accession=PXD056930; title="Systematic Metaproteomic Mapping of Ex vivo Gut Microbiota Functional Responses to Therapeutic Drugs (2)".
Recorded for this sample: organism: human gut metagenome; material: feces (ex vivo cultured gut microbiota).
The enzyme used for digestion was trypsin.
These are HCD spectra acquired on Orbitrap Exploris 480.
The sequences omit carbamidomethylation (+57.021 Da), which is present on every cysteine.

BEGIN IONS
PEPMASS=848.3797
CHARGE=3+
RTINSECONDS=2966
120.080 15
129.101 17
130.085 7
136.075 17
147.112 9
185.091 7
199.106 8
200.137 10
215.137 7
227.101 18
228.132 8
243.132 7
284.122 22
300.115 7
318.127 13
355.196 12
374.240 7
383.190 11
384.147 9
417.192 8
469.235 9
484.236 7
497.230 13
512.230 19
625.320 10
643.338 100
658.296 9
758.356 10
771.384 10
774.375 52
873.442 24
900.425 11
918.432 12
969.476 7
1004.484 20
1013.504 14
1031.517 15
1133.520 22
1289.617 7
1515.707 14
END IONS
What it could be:
1. NISPDDFETPEEAEQFVQEYR	0.60
Neutral mass: 2542.117 Da
Interpreted peaks: 120.080 = immonium F, 136.075 = immonium Y, 200.137 = a2, 228.132 = b2, 969.476 = y7